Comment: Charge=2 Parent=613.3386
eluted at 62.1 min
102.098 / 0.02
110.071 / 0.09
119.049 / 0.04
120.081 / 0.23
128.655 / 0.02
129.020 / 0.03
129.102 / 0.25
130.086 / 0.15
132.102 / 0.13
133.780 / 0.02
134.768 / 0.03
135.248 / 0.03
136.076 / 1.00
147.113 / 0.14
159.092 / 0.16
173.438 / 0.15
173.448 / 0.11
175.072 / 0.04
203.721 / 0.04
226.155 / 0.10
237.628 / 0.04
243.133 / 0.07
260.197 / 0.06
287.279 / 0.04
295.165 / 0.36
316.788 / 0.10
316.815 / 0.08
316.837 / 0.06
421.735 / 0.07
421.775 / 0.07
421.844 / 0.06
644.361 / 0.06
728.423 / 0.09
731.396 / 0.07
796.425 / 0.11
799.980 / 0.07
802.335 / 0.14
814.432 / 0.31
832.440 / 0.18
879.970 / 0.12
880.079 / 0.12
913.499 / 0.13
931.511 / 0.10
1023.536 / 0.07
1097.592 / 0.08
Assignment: KTATELSTVYL [99%]
Modified residues: none; Elemental formula: C55H92N12O19; Monoisotopic mass: 1224.6602 Da; Mass error: +2.0 ppm; Explained intensity: 44%; Bond coverage: 5 of 10; Protein's organism: Homo sapiens; Neutral mass: 1224.663 Da; Order taken from the database: K1-L6
Identified fragments:
132.102  y1
136.076  imm(Y)
243.133  internal EL
295.165  y2
644.361  b6
731.396  b7
814.432  b8-H2O
832.440  b8
913.499  b9-H2O
931.511  b9

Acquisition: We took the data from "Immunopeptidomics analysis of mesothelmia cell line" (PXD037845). The sample was sourced from Homo sapiens. The peptides were measured without protease digestion. Analysis was carried out on Orbitrap Fusion.